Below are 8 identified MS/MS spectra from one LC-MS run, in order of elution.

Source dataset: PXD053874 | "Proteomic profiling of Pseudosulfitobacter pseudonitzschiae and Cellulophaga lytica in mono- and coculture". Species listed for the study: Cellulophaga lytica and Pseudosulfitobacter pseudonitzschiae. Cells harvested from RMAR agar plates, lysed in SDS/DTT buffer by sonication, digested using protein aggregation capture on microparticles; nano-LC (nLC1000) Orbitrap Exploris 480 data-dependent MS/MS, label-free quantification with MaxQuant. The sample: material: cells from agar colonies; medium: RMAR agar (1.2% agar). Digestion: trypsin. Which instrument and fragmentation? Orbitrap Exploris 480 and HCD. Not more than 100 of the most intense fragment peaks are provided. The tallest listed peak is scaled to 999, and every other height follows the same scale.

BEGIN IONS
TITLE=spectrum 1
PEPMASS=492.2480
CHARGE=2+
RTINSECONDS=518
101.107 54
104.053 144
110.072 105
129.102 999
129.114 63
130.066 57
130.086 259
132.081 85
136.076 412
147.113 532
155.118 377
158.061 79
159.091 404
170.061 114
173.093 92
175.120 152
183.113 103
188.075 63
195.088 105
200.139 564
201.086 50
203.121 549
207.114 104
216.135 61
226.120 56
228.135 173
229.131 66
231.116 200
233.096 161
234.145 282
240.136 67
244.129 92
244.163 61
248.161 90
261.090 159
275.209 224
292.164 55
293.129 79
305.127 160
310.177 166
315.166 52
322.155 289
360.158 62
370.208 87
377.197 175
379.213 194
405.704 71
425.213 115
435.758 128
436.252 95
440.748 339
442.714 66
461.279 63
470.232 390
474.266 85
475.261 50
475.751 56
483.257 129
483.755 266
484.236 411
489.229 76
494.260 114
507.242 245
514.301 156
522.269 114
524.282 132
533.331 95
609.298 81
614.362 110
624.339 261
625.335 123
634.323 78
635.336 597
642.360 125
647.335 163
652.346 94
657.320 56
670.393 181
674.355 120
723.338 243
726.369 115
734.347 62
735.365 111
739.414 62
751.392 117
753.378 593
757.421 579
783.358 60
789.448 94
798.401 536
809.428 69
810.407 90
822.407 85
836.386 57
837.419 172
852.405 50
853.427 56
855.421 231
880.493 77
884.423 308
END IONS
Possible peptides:
1. VMEYADKK (prob. 0.99)
Precursor error: +2.1 ppm
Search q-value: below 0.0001
Measured neutral mass: 982.481 Da
Fragment matches: y1-H2O+ (129.102), y6+ (753.378), a2+ (203.121), y1+ (147.113), Y immonium (136.076), y7+ (884.423), y5+ (624.339), y1-NH3+ (130.086), y2+ (275.209), b2+ (231.116), y6++ (377.197), M immonium (104.053), y6-H2O+ (735.365), y7++ (442.714), y4+ (461.279), b3+ (360.158), K immonium (101.107)
Probably co-isolated: NLSHTVVSK, 2+, precursor 492.78. Ions: b2+ (228.135), y2+ (234.145), b3+ (315.166), y5+ (533.331), b6+ (652.346), y6+ (670.393), y7+ (757.421)

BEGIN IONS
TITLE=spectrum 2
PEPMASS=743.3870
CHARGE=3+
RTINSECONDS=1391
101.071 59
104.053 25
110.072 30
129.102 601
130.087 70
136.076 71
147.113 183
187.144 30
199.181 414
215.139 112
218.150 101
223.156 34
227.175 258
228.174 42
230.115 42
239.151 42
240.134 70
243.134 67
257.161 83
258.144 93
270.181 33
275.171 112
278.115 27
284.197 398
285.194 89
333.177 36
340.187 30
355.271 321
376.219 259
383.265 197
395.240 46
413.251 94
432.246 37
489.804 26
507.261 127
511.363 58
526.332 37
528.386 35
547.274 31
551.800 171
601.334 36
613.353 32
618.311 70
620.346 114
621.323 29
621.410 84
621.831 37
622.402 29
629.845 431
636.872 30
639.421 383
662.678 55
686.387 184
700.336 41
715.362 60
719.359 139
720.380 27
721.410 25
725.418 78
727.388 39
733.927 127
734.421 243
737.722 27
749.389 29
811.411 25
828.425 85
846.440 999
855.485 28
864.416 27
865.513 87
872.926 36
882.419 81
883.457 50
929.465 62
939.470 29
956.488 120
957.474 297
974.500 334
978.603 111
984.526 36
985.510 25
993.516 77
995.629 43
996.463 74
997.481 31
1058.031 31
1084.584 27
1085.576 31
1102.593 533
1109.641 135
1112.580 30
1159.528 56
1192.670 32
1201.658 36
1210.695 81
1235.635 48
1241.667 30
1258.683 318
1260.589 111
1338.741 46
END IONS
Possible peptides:
1. IEKLENKITYNYTADVDAK (prob. 0.99)
Precursor error: +0.9 ppm
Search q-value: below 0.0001
Measured neutral mass: 2227.139 Da
Fragment matches: y1-H2O+ (129.102), y1+ (147.113), y7+ (719.359), a2+ (215.139), y11+ (1260.589), y2+ (218.150), y8+ (882.419), y17++ (993.516), y9+ (996.463), Y immonium (136.076), y6+ (618.311), y1-NH3+ (130.087), b2+ (243.134), y16++ (929.465), y10+ (1159.528), y17+++ (662.678), y4+ (432.246), y15++ (872.926), y3+ (333.177), b5+ (613.353), y18++ (1058.031), b17-NH3++ (997.481), y5+ (547.274), b7+ (855.485), y8-H2O+ (864.416)
Probably co-isolated: LIGVKQPELMTQK, 2+, precursor 742.93. Ions: b2+ (227.175), y2+ (275.171), b3+ (284.197), y3+ (376.219), b4+ (383.265), y4+ (507.261), b5+ (511.363), y5+ (620.346), b6+ (639.421), y6+ (749.389), y7+ (846.440), b8+ (865.513), y8+ (974.500), b9+ (978.603), y9+ (1102.593), b10+ (1109.641), y10+ (1201.658), b11+ (1210.695), y11+ (1258.683), b12+ (1338.741)

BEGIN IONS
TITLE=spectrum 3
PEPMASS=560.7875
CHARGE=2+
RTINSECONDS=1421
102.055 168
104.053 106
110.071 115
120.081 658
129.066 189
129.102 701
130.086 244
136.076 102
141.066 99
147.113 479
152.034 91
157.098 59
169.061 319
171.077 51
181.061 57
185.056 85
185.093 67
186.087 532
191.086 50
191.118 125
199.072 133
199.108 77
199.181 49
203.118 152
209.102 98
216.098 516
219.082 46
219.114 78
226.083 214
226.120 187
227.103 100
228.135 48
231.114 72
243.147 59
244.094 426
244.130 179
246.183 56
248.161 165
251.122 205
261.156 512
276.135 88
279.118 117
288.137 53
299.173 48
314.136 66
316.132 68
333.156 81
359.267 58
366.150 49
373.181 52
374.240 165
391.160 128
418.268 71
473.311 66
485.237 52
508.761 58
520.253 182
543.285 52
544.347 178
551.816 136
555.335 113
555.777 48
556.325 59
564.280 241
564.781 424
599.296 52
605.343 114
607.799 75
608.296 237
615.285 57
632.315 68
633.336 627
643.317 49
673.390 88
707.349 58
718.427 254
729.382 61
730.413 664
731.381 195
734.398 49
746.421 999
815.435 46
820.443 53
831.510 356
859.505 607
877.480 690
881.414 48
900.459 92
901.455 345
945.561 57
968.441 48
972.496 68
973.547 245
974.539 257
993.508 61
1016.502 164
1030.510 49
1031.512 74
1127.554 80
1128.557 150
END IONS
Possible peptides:
1. NEFGEANLVK (prob. 0.99)
Precursor error: +3.9 ppm
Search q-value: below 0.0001
Measured neutral mass: 1119.560 Da
Fragment matches: y1-H2O+ (129.102), y8+ (877.480), y7+ (730.413), F immonium (120.081), a2+ (216.098), y1+ (147.113), b2+ (244.094), y1-NH3+ (130.086), b2-H2O+ (226.083), y5+ (544.347), E immonium (102.055), b3+ (391.160), y6+ (673.390), y4+ (473.311), y3+ (359.267), y2+ (246.183), ANL internal (299.173)
Probably co-isolated: GQFMSPESMQHAVTK, 3+, precursor 559.93. Ions: b2+ (186.087), y2+ (248.161), b3+ (333.156), y4+ (418.268), y8+ (901.455), y9+ (1030.510), y10+ (1127.554)

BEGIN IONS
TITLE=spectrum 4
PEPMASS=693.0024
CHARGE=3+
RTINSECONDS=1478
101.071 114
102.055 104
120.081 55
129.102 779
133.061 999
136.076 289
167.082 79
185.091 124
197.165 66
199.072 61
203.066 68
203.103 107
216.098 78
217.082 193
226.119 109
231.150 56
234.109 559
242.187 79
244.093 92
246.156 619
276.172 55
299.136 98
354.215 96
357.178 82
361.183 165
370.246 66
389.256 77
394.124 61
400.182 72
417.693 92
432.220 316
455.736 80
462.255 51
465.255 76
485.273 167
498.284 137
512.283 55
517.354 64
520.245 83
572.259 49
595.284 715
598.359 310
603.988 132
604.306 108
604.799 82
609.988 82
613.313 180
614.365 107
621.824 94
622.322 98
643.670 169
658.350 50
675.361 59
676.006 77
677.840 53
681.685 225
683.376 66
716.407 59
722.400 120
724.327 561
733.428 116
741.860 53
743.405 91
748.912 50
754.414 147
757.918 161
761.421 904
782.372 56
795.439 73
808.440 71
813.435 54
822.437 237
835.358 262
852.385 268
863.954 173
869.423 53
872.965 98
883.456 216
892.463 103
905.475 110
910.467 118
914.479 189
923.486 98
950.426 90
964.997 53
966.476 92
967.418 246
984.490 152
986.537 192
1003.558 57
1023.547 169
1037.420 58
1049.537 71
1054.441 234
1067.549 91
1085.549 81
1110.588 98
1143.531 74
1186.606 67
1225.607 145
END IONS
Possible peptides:
1. KLFKYDDLSDQEYADAR (prob. 0.99)
Precursor error: +2.6 ppm
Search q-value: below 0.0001
Measured neutral mass: 2075.985 Da
Fragment matches: y5+ (595.284), y2+ (246.156), y6+ (724.327), y4+ (432.220), Y immonium (136.076), y7+ (852.385), y7-NH3+ (835.358), y8+ (967.418), y9+ (1054.441), b10++ (613.313), b8+ (1023.547), y3+ (361.183), b10+ (1225.607), b7+ (910.467), Q immonium (101.071), b10-H2O++ (604.306), E immonium (102.055), b7-H2O+ (892.463), b9+ (1110.588), y7-H2O++ (417.693), b10-NH3++ (604.799), b7++ (455.736), b2+ (242.187), b3+ (389.256), b6+ (795.439), b4+ (517.354), YDD internal (394.124), y9-NH3+ (1037.420), b8++ (512.283), F immonium (120.081), b12++ (741.860)
Probably co-isolated: KIQDLYPQKLSEAETTTN, 3+, precursor 693.70. Ions: y1+ (133.061), y2+ (234.109), b3+ (370.246), b4+ (485.273), b5+ (598.359), b6+ (761.421), b8+ (986.537)

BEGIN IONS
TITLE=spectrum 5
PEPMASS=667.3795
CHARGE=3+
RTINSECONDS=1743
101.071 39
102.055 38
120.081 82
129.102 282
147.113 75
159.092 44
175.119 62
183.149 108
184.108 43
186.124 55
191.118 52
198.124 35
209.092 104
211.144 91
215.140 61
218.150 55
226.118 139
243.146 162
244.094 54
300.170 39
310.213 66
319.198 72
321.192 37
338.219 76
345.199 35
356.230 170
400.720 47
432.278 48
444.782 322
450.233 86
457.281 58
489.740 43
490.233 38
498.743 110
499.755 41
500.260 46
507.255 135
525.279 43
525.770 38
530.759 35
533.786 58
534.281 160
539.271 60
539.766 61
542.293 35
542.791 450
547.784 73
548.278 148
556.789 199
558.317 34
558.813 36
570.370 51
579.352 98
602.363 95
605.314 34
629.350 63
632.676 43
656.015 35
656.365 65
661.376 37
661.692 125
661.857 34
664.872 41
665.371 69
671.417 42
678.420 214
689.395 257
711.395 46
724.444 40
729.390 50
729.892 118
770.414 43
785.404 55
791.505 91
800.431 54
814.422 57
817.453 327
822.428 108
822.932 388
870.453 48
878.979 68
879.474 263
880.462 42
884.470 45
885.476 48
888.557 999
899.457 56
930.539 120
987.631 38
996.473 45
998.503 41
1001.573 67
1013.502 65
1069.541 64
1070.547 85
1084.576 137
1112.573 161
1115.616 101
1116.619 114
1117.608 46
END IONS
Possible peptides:
1. EIREKNENVPIVFLTAK (prob. 0.99)
Precursor error: +3.2 ppm
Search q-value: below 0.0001
Measured neutral mass: 1999.117 Da
Fragment matches: y8+ (888.557), y8++ (444.782), y1-H2O+ (129.102), y6+ (678.420), b9++ (556.789), b9+ (1112.573), b9-NH3++ (548.278), a9+ (1084.576), b8++ (507.255), b8-NH3++ (498.743), y5+ (579.352), y7+ (791.505), b7++ (450.233), F immonium (120.081), y1+ (147.113), b9-H2O++ (547.784), y3+ (319.198), VPI internal (310.213), b5+ (656.365), b8+ (1013.502), a2+ (215.140), PIVF internal (457.281), b7+ (899.457), y2+ (218.150), b3-H2O++ (191.118), PIVFL internal (570.370), y4+ (432.278), b12++ (711.395), b8-NH3+ (996.473), b6+ (770.414), PIVFLT internal (671.417), a1+ (102.055), y9+ (987.631), precursor-H2O+++ (661.376), b10++ (605.314), b11++ (661.857)
Probably co-isolated: NKLWENVNALQSGLKER, 3+, precursor 667.03. Ions: y1+ (175.119), b2+ (243.146), b3+ (356.230), y5+ (602.363), y6+ (689.395), y7+ (817.453), b7+ (884.470), y8+ (930.539), b8+ (998.503), y9+ (1001.573), b9+ (1069.541), y10+ (1115.616)

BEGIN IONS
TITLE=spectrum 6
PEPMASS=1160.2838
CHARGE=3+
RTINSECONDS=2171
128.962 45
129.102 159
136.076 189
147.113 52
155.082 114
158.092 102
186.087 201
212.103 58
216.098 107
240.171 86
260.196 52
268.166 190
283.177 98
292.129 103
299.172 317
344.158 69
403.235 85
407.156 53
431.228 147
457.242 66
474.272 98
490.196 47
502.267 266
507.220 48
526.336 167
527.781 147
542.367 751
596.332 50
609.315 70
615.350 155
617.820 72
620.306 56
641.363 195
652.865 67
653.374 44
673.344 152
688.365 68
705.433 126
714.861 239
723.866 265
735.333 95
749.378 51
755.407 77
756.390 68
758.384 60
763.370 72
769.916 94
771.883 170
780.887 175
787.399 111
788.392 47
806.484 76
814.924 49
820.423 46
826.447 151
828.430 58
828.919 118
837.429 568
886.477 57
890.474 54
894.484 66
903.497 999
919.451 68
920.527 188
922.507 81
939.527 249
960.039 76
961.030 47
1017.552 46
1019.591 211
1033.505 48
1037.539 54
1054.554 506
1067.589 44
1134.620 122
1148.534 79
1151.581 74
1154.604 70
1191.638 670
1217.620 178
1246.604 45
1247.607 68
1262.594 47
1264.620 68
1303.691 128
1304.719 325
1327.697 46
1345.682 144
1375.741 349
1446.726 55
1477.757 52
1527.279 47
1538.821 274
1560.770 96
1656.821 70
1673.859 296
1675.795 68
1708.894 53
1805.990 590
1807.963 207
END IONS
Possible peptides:
1. NAIKVDNALDYQTNIPGIYAIGDVNTYPGKLK (prob. 0.99)
Precursor error: +4.4 ppm
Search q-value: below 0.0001
Measured neutral mass: 3477.830 Da
Fragment matches: y17++ (903.497), y5+ (542.367), y11+ (1191.638), y17+ (1805.990), b15++ (837.429), b10+ (1054.554), y12+ (1304.719), b3+ (299.172), b15+ (1673.859), y14+ (1538.821), PGIYA internal (502.267), b13++ (723.866), b9+ (939.527), b13-H2O++ (714.861), y9+ (1019.591), b2+ (186.087), b6+ (641.363), IPG internal (268.166), Y immonium (136.076), y8+ (920.527), b11+ (1217.620), b14++ (780.887), b14-H2O++ (771.883), b5+ (526.336), y1-H2O+ (129.102), PGIYAI internal (615.350), b12++ (673.344), b8+ (826.447), b10++ (527.781), PGIY internal (431.228), b12+ (1345.682), y6+ (705.433), y10+ (1134.620), b15-NH3++ (828.919), PG internal (155.082), TN internal (216.098), YQ internal (292.129), a2+ (158.092), PGK internal (283.177), b14+ (1560.770), y14++ (769.916), b9-NH3+ (922.507), b7+ (755.407), y7+ (806.484), y18++ (960.039), b11++ (609.315), b15-NH3+ (1656.821), precursor-NH3+++ (1154.604), QTN internal (344.158), y12++ (652.865), KVDN internal (457.242), y17-H2O++ (894.484), b15-H2O++ (828.430), b13+ (1446.726), b10-NH3+ (1037.539), DYQ internal (407.156), y1+ (147.113), y2+ (260.196), YQTN internal (507.220), y20++ (1067.589)

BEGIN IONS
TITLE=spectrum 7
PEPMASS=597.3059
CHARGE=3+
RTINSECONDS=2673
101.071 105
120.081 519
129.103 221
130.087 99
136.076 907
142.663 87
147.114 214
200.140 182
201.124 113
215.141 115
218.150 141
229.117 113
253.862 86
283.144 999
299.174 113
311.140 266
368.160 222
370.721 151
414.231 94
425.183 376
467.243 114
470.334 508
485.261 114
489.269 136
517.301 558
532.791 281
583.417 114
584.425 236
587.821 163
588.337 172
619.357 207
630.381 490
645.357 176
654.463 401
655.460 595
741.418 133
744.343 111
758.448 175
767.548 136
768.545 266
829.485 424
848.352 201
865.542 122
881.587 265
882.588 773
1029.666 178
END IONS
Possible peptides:
1. EQQFEDALAQLGELAK (prob. 0.90)
Precursor error: +3.6 ppm
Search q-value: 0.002
Measured neutral mass: 1788.896 Da
Fragment matches: y5+ (517.301), F immonium (120.081), y6+ (630.381), y8+ (829.485), b3-H2O+ (368.160), y1-H2O+ (129.103), y1+ (147.114), b7+ (848.352), y2-H2O+ (200.140), y7+ (758.448), y7-H2O++ (370.721), y2+ (218.150), y7-NH3+ (741.418), y2-NH3+ (201.124), QLG internal (299.174), Q immonium (101.071), y1-NH3+ (130.087)
Probably co-isolated: YFNIALPLIK, 2+, precursor 596.36. Ions: b2+ (311.140), b3+ (425.183), y4+ (470.334), y6+ (654.463), y7+ (767.548), y8+ (881.587)

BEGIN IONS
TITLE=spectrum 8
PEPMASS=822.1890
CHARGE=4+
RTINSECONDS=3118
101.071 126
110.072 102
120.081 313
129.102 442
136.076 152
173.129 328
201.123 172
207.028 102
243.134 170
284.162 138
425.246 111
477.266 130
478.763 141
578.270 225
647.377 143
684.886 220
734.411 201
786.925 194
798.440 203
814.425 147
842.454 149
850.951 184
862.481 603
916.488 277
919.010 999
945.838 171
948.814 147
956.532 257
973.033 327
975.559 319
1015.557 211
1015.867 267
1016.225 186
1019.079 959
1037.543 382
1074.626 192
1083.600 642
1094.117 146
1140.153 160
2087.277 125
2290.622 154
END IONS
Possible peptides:
1. TVNTDVLAVDALELMQQQEISQLVAVKDSK (prob. 0.90)
Precursor error: +2.9 ppm
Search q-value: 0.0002
Measured neutral mass: 3284.727 Da
Fragment matches: y1-H2O+ (129.102), y18++ (1037.543), a2+ (173.129), y17++ (973.033), y16++ (916.488), y14++ (786.925), y10+ (1074.626), y15++ (850.951), b2+ (201.123), y15-NH3++ (842.454), b8+ (814.425), y6+ (647.377), y4+ (477.266), Q immonium (101.071)